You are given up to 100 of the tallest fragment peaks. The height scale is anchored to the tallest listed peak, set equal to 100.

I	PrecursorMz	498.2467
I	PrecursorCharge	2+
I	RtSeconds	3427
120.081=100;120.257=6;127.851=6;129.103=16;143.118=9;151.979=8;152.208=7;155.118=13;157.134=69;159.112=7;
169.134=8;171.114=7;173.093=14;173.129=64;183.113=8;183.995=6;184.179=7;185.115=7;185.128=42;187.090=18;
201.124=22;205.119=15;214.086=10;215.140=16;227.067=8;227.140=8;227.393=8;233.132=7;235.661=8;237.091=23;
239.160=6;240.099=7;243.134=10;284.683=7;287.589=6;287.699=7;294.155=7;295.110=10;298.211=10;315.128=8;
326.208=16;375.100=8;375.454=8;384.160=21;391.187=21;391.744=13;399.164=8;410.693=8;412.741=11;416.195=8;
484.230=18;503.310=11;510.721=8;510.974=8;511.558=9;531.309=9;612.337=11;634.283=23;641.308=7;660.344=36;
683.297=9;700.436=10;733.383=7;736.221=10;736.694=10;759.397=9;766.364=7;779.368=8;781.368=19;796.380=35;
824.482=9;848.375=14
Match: ALIEGQFM[+15.9949]A
Confidence: probable, 95%
PTMs: oxidation on M8
Monoisotopic mass: 994.4794 Da
Bond coverage: 4 of 8
Protein match: Xylulose kinase (XYLB, O75191)
Protein positions: 410-418
Organism: Homo sapiens
Precursor neutral mass: 994.479 Da
Residues whose order the peaks leave open: A1-L2, E4-Q6, M8-A9
Fragment annotation: 120.081 -> immonium F, 157.134 -> a2, 173.093 -> y2-CH4SO, 185.128 -> b2, 237.091 -> y2, 298.211 -> b3, 315.128 -> EGQ internal, 384.160 -> y3, 612.337 -> b6, 634.283 -> y6-CH4SO, 759.397 -> b7

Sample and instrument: Species of origin: Homo sapiens. Conditions of this sample: strain: SU-DIPG27; material: cultured cells; health: diffuse intrinsic pontine glioma; medium: tumor stem medium; extract: HLA-A2 peptide pull-down (BB7.2); method: Q Exactive Plus, nanoLC-MS/MS DDA. Digestion: none; peptides measured without protease treatment. The fragments were produced by HCD.